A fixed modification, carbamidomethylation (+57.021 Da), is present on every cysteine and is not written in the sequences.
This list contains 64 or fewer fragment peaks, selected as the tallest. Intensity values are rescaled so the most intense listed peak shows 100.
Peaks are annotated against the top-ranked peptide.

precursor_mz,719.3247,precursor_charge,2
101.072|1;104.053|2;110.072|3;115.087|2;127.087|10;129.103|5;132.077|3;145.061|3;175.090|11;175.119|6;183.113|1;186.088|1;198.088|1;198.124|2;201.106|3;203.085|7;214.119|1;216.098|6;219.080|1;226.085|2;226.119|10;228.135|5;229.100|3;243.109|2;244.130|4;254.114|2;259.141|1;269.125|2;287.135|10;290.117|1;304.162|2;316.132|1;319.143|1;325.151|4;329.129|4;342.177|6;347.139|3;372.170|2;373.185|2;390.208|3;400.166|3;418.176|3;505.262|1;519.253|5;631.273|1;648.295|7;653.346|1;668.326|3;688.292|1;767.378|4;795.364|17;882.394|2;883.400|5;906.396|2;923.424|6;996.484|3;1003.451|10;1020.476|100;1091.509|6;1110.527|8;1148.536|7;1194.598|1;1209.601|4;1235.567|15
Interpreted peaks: 101.072 [Imm-Q]; 104.053 [Imm-M]; 145.061 [int(SG)]; 175.090 [a2]; 175.119 [y1]; 198.088 [int(SQ-H2O)]; 198.124 [int(PQ-CO)]; 203.085 [b2]; 216.098 [int(SQ)]; 219.080 [int(MS)]; 226.119 [int(PQ)]; 290.117 [b3]; 319.143 [a4]; 329.129 [b4-H2O]; 347.139 [b4]; 373.185 [y3-NH3]; 390.208 [y3]; 400.166 [b5-H2O]; 418.176 [b5]; 519.253 [y4]; 631.273 [y5-NH3]; 648.295 [y5]; 795.364 [y6]; 906.396 [y7-NH3]; 923.424 [y7]; 1003.451 [y8-NH3]; 1020.476 [y8]; 1091.509 [y9]; 1148.536 [y10]; 1235.567 [y11]
Peptide call: AMSGAPQFEESQR
How sure: 99%
Molecular formula: C59H92N18O22S; Precursor error: -0.4 ppm; Bond coverage: 10 of 12; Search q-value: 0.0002; Source protein: Thiamine pyrophosphate-containing protein YdaP (ydaP, A0ABY3YWH3)

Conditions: The sample was prepared from Streptomyces rimosus subsp. rimosus. Conditions of this sample: material: cells. Protease used: trypsin. MS used: Q Exactive HF. Fragment peaks have been charge-reduced to 1+ wherever their charge could be determined.